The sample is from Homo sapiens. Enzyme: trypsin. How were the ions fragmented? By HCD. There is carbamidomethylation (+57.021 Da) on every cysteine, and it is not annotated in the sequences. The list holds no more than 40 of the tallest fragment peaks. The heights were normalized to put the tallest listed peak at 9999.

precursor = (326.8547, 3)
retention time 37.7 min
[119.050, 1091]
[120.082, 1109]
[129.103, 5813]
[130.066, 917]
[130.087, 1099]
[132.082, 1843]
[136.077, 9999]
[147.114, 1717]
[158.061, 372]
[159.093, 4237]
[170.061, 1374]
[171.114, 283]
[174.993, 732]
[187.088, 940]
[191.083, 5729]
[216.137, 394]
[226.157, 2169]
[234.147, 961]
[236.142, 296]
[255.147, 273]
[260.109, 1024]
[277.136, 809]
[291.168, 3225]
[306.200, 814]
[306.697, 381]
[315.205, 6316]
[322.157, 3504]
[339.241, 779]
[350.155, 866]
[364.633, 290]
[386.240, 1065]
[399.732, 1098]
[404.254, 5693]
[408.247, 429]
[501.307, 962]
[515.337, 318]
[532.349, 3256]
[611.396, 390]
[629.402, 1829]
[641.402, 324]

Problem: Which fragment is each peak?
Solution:
129.103 y1-H2O
130.087 y1-NH3
136.077 immonium Y
147.114 y1
159.093 immonium W
171.114 internal LG
216.137 y2-H2O
226.157 internal PK
234.147 y2
291.168 y3
306.200 y6-H2O++
315.205 y6++
322.157 a2
339.241 internal PKL
350.155 b2
386.240 y4-H2O
399.732 y7-NH3++
404.254 y4
408.247 y7++
532.349 y5
611.396 y6-H2O
629.402 y6

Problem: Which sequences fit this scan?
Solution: YWPKLGSK
Certainty: high

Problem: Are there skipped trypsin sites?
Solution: Total missed: 1 (after K4).

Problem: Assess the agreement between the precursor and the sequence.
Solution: The calculated m/z equals 326.8518; accordingly, the error equals +9.0 ppm.